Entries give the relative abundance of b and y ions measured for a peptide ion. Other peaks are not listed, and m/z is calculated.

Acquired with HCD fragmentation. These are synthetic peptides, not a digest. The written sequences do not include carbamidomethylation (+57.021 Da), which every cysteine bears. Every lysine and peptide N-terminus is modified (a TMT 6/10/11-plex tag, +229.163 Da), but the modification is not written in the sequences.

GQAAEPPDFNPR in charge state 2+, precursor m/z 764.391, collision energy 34
175.119 4 y1
272.172 17 y2
287.192 10 b1
386.215 3 y3
415.250 18 b2
421.711 1 y7 2+
486.287 18 b3
533.283 91 y4
557.324 27 b4
648.310 3 y5
686.367 100 b5
745.363 3 y6
783.420 6 b6
842.416 69 y7
971.458 5 y8
995.500 31 b8
1042.495 8 y9
1113.532 7 y10
1142.568 3 b9
1241.591 2 y11
1256.611 8 b10

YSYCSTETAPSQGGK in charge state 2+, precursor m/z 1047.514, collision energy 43
376.276 34 y1
393.234 92 b1
433.297 32 y2
480.266 82 b2
490.319 64 y3
618.377 22 y4
643.329 36 b3
646.338 7 y11 2+
705.409 21 y5
802.462 100 y6
873.499 23 y7
890.392 21 b5
974.547 7 y8
991.439 19 b6
1103.589 2 y9
1120.482 28 b7
1221.530 17 b8
1292.567 6 b9

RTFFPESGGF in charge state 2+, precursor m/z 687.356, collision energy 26
166.086 23 y1
223.108 26 y2
280.129 6 y3
367.161 14 y4
386.271 9 b1
439.758 13 b5 2+
504.279 90 b6 2+
547.795 44 b7 2+
576.306 46 b8 2+
593.257 90 y6
604.817 100 b9 2+
634.387 13 b3
740.325 16 y7
781.456 97 b4
887.393 11 y8
1007.551 38 b6
1094.583 19 b7
1151.605 17 b8
1208.626 16 b9

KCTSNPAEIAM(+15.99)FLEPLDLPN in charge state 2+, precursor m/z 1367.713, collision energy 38
133.061 3 y1
230.114 79 y2
343.198 11 y3
587.428 19 b1
668.361 11 y6
747.459 6 b2
765.921 100 b10 2+
839.439 46 b11 2+
848.506 6 b3
912.973 13 b12 2+
935.538 10 b4
969.515 3 b13 2+
1034.036 3 b14 2+
1049.581 52 b5
1146.634 5 b6
1217.671 13 b7
1346.714 30 b8
1459.798 11 b9
1530.835 6 b10

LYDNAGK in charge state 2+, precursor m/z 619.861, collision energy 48
343.254 100 b1
376.276 46 y1
433.297 44 y2
504.334 30 y3
506.318 26 b2
618.377 44 y4
621.345 79 b3
733.404 20 y5
735.387 19 b4
896.468 8 y6

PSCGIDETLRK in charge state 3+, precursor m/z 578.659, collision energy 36
266.692 1 y2 2+
323.234 3 y3 2+
373.758 25 y4 2+
376.276 33 y1
414.255 6 b2
438.279 100 y5 2+
495.793 3 y6 2+
552.335 1 y7 2+
574.286 6 b3
580.845 6 y8 2+
631.307 20 b4
660.861 6 y9 2+
679.850 6 b10 2+
704.377 9 y10 2+
744.391 16 b5
746.509 1 y4
859.418 61 b6
875.551 5 y5
988.461 16 b7
990.578 3 y6
1089.508 6 b8
1160.684 2 y8
1202.592 2 b9
1320.714 2 y9
1407.746 4 y10